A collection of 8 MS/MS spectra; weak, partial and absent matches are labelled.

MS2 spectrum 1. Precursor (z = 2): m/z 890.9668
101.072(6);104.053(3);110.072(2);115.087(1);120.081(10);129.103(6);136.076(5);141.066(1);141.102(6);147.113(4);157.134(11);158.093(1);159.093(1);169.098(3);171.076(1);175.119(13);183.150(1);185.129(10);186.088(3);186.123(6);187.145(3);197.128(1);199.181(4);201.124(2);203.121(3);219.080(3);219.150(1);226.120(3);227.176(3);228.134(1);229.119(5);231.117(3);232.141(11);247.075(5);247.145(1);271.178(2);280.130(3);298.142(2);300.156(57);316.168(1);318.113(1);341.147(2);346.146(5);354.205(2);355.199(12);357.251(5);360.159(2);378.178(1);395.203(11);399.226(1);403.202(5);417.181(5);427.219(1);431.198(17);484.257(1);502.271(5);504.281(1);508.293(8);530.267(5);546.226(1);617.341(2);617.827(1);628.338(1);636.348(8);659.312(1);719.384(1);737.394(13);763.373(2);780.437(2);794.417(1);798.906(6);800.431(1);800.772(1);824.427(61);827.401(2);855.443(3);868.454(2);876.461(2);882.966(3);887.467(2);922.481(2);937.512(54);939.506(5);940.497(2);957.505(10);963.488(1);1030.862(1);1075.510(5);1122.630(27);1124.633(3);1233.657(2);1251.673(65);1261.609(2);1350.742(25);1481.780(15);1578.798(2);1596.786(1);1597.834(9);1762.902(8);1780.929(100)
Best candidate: ALDMVEK(cam)LSTQLYGR (confidence 0.90)
Modified residues: carbamidomethylation on K7
Protein: Sodium stibogluconate resistance protein (Tb07.27E10.660, Q57ZF5)
Residues the ladder does not order: none
Peak identities:
  101.072 imm. Q
  104.053 imm. M
  136.076 imm. Y
  157.134 a2
  158.093 y1-NH3
  175.119 y1
  185.129 b2
  201.124 LS internal
  203.121 MV-CO internal
  219.080 DM-CO internal
  229.119 LD internal
  231.117 MV internal
  232.141 y2
  247.075 DM internal
  300.156 b3
  346.146 DMV internal
  360.159 LDM internal
  378.178 y3-NH3
  395.203 y3
  403.202 a4
  431.198 b4
  502.271 a5
  508.293 y4
  530.267 b5
  617.827 y10-NH3²⁺
  636.348 y5
  659.312 b6
  719.384 y6-H2O
  737.394 y6
  798.906 y13²⁺
  824.427 y7
  827.401 b7-NH3
  855.443 y14²⁺
  937.512 y8
  939.506 b8-H2O
  957.505 b8
  1122.630 y9
  1233.657 y10-H2O
  1251.673 y10
  1350.742 y11
  1481.780 y12
  1578.798 y13-H2O
  1780.929 p

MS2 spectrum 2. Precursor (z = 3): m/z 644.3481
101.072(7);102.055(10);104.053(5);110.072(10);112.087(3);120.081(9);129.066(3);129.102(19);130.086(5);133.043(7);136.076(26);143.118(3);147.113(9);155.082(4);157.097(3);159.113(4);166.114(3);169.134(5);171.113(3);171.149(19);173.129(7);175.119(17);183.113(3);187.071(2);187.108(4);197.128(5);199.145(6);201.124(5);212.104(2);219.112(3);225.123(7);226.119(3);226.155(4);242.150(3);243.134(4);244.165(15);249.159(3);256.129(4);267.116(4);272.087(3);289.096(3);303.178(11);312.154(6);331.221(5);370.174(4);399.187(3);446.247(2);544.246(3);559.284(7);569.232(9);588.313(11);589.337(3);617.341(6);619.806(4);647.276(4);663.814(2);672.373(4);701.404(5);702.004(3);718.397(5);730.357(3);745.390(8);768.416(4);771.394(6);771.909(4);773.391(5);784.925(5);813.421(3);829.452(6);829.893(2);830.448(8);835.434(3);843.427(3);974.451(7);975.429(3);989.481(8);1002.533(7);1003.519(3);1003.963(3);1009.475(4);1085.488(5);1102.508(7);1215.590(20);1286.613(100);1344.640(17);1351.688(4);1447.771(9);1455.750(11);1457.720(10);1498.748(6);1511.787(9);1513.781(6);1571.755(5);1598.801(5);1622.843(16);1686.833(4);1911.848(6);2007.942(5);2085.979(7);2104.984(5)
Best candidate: unassigned

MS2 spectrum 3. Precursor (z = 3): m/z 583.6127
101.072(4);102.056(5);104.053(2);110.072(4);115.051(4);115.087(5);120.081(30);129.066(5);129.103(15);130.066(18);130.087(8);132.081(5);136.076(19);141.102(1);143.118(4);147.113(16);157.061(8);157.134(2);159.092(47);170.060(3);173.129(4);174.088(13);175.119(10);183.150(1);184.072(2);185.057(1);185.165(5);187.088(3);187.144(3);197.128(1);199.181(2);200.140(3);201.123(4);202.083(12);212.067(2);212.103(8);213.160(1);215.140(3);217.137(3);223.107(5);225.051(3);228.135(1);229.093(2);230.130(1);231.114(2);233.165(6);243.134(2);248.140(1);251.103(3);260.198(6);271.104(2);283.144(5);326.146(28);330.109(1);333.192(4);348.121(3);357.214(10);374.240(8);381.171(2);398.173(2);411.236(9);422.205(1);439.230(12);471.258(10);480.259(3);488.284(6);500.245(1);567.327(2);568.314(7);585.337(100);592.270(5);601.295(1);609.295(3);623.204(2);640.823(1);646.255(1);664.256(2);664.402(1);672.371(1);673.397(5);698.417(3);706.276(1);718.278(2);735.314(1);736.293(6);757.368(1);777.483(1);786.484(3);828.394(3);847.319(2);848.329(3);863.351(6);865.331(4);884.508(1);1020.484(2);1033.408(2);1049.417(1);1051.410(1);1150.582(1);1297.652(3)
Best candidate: NSSYFIEWIPNNIK + an aluminium ion in place of three protons (+23.958 Da) (site open) (confidence 0.90)
Protein: Tubulin beta chain (TB927.1.2330, Q4GYY6)
Peak identities:
  120.081 imm. F
  129.103 y1-H2O
  130.087 y1-NH3
  136.076 imm. Y
  147.113 y1
  159.092 imm. W
  174.088 a2
  184.072 b2-H2O
  185.057 b2-NH3
  200.140 NI-CO internal
  202.083 b2
  212.103 PN internal
  223.107 SY-CO internal
  228.135 NI internal
  229.093 NN internal
  251.103 SY internal
  260.198 y2
  271.104 b3-H2O
  326.146 PNN internal
  357.214 y3-NH3
  374.240 y3
  398.173 SYF internal
  439.230 IPNN internal
  471.258 y4-NH3
  488.284 y4
  568.314 y5-NH3
  585.337 y5
  640.823 y10-NH3²⁺
  698.417 y6
  847.319 b7-H2O
  865.331 b7
  884.508 y7
  1033.408 b8-H2O
  1051.410 b8
  1150.582 y9
  1297.652 y10

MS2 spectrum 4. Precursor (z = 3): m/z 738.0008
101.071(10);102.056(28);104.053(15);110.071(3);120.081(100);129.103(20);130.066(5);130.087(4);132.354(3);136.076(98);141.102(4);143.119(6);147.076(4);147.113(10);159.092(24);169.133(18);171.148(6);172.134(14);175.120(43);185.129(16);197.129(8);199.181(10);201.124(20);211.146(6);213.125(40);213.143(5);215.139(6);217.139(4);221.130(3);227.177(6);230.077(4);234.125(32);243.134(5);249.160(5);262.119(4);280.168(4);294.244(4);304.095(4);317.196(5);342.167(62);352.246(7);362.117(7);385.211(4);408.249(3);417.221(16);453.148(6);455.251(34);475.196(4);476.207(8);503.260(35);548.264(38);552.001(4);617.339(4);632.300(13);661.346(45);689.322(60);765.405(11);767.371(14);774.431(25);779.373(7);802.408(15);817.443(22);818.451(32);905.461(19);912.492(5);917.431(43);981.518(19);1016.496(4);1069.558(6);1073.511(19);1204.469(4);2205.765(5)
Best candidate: (fo)-ALELYEC(cam)MTGVDLGEGEAAR (confidence 0.85) / something unlisted (confidence 0.15)
Modified residues: formylation on the N-terminus and carbamidomethylation on C7
Protein: Kinesin-like protein (Tb10.61.1750, Q388B7)
Residues the ladder does not order: A1-L2, Y5-T9, G16-E17
Peak identities:
  102.056 imm. E
  104.053 imm. M
  136.076 imm. Y
  175.120 y1
  185.129 a2
  213.125 b2
  215.139 LE-CO internal
  243.134 LE internal
  317.196 y3
  342.167 b3
  385.211 GVDL internal
  453.148 YEC(cam) internal
  455.251 b4
  503.260 y5
  632.300 y6
  689.322 y7
  802.408 y8
  917.431 y9
  1016.496 y10
  1073.511 y11

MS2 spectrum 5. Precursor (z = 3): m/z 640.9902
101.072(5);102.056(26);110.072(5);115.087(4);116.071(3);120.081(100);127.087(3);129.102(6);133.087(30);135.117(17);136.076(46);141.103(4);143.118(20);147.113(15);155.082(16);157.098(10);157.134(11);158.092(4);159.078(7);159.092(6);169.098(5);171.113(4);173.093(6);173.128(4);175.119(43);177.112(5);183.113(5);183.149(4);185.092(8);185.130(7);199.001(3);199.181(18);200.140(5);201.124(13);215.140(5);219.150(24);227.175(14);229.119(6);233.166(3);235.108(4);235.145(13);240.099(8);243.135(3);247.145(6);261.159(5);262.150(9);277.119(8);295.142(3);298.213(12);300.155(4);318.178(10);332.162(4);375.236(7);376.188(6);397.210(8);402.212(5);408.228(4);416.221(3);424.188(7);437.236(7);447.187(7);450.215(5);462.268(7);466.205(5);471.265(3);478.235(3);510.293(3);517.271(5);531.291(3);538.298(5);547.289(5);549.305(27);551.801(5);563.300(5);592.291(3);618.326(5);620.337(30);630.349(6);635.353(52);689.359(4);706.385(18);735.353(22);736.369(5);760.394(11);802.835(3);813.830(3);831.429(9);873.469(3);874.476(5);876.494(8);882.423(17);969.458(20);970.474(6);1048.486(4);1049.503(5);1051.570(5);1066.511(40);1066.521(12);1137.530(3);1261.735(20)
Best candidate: FVEFFIAPSFDASSISR via the M+1 peak (confidence 0.99)
Modified residues: none
Protein: Peptidase, putative (Tb08.10K10.800, Q57YQ9)
Residues the ladder does not order: F1-V2, F4-A7
Peak identities:
  102.056 imm. E
  120.081 imm. F
  158.092 y1-NH3
  175.119 y1
  219.150 a2
  247.145 b2
  262.150 y2
  332.162 PSF internal
  375.236 y3
  376.188 b3
  408.228 FFI internal
  424.188 EFF internal
  447.187 PSFD internal
  462.268 y4
  531.291 y5-H2O
  549.305 y5
  620.337 y6
  735.353 y7
  882.423 y8
  969.458 y9
  1049.503 y10-NH3
  1066.521 y10

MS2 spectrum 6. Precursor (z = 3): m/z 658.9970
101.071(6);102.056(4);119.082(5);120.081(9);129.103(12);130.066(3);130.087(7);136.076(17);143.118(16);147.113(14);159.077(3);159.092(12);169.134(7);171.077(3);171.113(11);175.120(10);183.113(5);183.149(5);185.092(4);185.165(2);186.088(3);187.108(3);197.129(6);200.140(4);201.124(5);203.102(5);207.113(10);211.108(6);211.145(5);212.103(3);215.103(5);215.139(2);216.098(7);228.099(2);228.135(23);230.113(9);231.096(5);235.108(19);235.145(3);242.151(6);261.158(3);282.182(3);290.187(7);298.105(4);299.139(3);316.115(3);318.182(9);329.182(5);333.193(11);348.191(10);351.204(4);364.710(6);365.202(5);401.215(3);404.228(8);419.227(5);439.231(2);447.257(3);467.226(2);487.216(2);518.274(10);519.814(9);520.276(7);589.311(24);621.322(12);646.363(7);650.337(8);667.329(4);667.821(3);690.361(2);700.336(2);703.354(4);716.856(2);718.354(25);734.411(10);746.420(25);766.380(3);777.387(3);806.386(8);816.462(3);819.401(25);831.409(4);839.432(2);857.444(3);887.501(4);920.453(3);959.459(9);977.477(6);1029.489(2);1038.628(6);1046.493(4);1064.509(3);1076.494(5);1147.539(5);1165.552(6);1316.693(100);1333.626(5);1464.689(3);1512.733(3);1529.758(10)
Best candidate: AVAYYVDESQ(deam)LLTTGTNK via the M+1 peak (confidence 0.65) / AVAYYVDESQLLTTGTNK via the M+2 peak (confidence 0.20)
Protein: Cilia- and flagella-associated protein 52 (Tb11.02.5550, Q384Q0)
Peak identities for the first candidate:
  102.056 imm. E
  129.103 y1-H2O
  130.087 y1-NH3
  136.076 imm. Y
  143.118 a2
  147.113 y1
  171.113 b2
  242.151 b3
  261.158 y2
  401.215 y4-H2O
  419.227 y4
  520.276 y5
  621.322 y6
  734.411 y7

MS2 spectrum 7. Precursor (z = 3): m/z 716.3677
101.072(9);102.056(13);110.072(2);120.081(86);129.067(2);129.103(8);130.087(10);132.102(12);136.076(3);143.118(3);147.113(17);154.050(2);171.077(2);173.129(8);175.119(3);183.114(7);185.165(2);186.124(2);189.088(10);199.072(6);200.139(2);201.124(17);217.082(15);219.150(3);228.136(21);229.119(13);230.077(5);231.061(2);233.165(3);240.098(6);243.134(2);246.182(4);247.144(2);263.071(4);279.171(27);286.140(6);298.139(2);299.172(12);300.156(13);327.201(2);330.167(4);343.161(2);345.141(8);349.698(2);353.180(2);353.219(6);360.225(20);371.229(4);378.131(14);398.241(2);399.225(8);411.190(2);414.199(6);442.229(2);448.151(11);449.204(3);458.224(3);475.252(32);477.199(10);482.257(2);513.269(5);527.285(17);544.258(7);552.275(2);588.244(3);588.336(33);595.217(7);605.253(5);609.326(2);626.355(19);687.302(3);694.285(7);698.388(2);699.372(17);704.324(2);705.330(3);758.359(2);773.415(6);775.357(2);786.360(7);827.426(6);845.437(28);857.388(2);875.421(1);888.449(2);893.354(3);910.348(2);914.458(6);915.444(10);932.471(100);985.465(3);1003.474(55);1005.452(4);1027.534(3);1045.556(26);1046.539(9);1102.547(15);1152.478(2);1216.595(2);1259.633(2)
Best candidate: LN(deam)AVQVFDDVLSEQLDNVK (confidence 0.90) / LNAVQ(deam)VFDDVLSEQLDNVK (confidence 0.05)
Modified residues: deamidation on N2
Protein: U-box domain-containing protein (Tb03.25B21.20, Q57XK6)
Residues the ladder does not order: L1-N2, E13-Q14
Peak identities for the first candidate:
  101.072 imm. Q
  102.056 imm. E
  120.081 imm. F
  129.103 y1-H2O
  130.087 y1-NH3
  147.113 y1
  189.088 SE-CO internal
  199.072 SE-H2O internal
  200.139 VQ-CO internal
  201.124 a2
  217.082 SE internal
  219.150 VF-CO internal
  228.136 VQ internal
  229.119 b2
  230.077 DN internal
  231.061 DD internal
  246.182 y2
  247.144 VF internal
  286.140 N(deam)AV internal
  299.172 AVQ internal
  300.156 b3
  327.201 VQV internal
  330.167 LSE internal
  343.161 LDN internal
  345.141 SEQ internal
  349.698 y6-H2O²⁺
  360.225 y3
  371.229 a4
  378.131 FDD internal
  398.241 AVQV internal
  399.225 b4
  414.199 N(deam)AVQ internal
  442.229 LDNV internal
  458.224 y4-NH3
  475.252 y4
  477.199 VFDD internal
  527.285 b5
  588.336 y5
  609.326 b6-NH3
  626.355 b6
  698.388 y6-H2O
  699.372 y6-NH3
  773.415 b7
  827.426 y7-H2O
  845.437 y7
  888.449 b8
  914.458 y8-H2O
  915.444 y8-NH3
  932.471 y8
  985.465 b9-H2O
  1003.474 b9
  1045.556 y9
  1102.547 b10

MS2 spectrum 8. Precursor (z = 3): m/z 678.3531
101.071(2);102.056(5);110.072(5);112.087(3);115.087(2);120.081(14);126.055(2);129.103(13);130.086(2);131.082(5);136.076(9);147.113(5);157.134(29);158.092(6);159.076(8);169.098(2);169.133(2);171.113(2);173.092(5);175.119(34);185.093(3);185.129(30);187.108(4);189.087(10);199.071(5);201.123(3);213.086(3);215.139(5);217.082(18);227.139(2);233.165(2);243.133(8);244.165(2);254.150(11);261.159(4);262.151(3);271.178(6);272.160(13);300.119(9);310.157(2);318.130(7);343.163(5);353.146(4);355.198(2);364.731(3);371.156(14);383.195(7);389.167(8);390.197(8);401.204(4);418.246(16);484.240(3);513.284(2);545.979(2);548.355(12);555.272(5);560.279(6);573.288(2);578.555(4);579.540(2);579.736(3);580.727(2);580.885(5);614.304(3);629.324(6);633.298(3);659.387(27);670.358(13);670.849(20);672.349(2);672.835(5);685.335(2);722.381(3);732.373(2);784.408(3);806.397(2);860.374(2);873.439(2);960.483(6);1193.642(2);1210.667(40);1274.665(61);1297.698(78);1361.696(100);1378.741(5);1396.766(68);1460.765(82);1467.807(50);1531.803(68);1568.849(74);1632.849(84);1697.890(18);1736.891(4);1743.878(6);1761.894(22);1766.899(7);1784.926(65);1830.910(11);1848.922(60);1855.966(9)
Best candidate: LASETAVSPSASAM(ox)AIGR(me)GAR (confidence 0.35) / something unlisted (confidence 0.65)
Peak identities:
  102.056 imm. E
  112.087 imm. R-NH3
  131.082 AS-CO internal
  157.134 a2
  158.092 y1-NH3
  159.076 AS internal
  169.098 VS-H2O internal
  171.113 AV internal
  173.092 TA internal
  175.119 y1
  185.093 SP internal
  185.129 b2
  187.108 VS internal
  189.087 SE-CO internal
  199.071 SE-H2O internal
  217.082 SE internal
  244.165 a3
  254.150 b3-H2O
  272.160 b3
  300.119 SET-H2O internal
  318.130 SET internal
  343.163 SPSA internal
  355.198 AVSP internal
  383.195 b4-H2O
  389.167 ASET internal
  401.204 b4
  484.240 b5-H2O
  513.284 y5-NH3
  573.288 b6
  629.324 y13-NH3²⁺
  672.835 y14-NH3²⁺
  960.483 y20²⁺
  1210.667 y13-CH4SO
  1274.665 y13
  1297.698 y14-CH4SO
  1361.696 y14
  1396.766 y15-CH4SO
  1460.765 y15
  1467.807 y16-CH4SO
  1531.803 y16
  1568.849 y17-CH4SO
  1632.849 y17
  1697.890 y18-CH4SO
  1743.878 y18-H2O
  1761.894 y18
  1784.926 y19-CH4SO
  1830.910 y19-H2O
  1848.922 y19
  1855.966 y20-CH4SO

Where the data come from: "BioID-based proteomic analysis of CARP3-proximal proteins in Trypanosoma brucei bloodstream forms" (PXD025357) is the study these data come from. Sample organism: Trypanosoma brucei. For digestion, trypsin was used. Instrument: Q Exactive. The peak lists were processed by MaxQuant, which moves fragments of known charge to their 1+ m/z.